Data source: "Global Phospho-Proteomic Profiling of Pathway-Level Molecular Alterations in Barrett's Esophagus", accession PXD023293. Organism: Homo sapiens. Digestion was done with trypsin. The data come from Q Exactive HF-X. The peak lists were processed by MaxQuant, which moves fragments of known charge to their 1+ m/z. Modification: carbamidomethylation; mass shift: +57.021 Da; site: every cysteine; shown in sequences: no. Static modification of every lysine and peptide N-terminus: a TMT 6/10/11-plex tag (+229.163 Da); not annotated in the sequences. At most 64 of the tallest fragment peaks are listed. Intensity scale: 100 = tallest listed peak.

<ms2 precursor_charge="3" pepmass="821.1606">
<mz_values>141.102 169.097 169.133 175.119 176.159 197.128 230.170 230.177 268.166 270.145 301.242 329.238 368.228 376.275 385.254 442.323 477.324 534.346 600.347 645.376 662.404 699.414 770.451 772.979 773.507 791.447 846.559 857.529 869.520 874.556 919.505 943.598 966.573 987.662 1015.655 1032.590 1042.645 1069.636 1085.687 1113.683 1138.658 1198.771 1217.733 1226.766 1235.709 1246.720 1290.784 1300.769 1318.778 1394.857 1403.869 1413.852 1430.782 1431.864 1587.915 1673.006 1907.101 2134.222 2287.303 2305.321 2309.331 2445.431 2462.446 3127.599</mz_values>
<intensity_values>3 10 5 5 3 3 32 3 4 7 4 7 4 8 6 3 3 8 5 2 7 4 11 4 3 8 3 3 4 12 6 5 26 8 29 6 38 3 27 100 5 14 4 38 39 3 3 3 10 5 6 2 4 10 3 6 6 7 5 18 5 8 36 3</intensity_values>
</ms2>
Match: WKTPAAIPATPVAVSQPIR
Certainty: confident, 99%
Modified residues: only the fixed ones
Molecular formula: C109[13C]8H191N27[15N]2O28
Calculated mass: 2460.4622 Da
Error: -0.9 ppm
Intensity explained: 62%
Backbone bonds with an ion: 14 of 18
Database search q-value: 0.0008
Organism: Homo sapiens
Neutral mass: 2460.460 Da
Residues the ladder does not order: W1-K2, P4-A5, S15-Q16, P17-I18
What each peak is: 175.12 -> y1 | 385.25 -> y3 | 600.35 -> y5 | 699.41 -> y6 | 770.45 -> y7 | 869.52 -> y8 | 966.57 -> y9 | 1138.66 -> y11 | 1235.71 -> y12 | 1587.92 -> y16 | 773.51 -> b2 | 874.56 -> b3 | 1042.65 -> b5 | 1113.68 -> b6 | 1226.77 -> b7 | 1394.86 -> b9 | 368.23 -> y3-NH3 | 857.53 -> b3-NH3 | 846.56 -> a3 | 1085.69 -> a6 | 1198.77 -> a7 | 141.10 -> internal PA-CO | 169.10 -> internal PA | 169.13 -> internal PV-CO | 197.13 -> internal PV | 268.17 -> internal PVA | 270.15 -> internal TPA | 230.17 -> cleaved tag